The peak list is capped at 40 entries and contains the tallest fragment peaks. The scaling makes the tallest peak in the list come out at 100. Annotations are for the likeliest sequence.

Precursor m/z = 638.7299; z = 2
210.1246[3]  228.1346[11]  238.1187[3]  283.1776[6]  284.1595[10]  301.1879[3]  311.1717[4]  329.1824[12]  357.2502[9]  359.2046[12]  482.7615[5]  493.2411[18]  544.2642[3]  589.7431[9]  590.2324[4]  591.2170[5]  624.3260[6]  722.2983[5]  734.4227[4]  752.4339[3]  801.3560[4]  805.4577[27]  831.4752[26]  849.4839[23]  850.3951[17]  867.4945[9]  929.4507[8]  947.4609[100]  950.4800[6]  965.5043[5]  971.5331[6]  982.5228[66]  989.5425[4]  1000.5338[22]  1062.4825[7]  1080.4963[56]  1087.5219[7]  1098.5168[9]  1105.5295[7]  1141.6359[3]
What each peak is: none
Top candidate: unassigned
Neutral mass: 1275.445 Da

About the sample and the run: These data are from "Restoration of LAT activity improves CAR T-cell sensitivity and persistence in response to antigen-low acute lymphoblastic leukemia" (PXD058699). Origin (species): Homo sapiens. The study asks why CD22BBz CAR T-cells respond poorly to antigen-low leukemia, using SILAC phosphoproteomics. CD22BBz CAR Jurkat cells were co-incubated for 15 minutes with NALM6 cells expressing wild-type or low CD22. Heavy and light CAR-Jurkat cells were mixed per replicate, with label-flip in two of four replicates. Peptides were produced with trypsin as the protease. Instrument: Q Exactive HF-X. Fragments with a clear isotope pattern were recalculated as singly charged ions.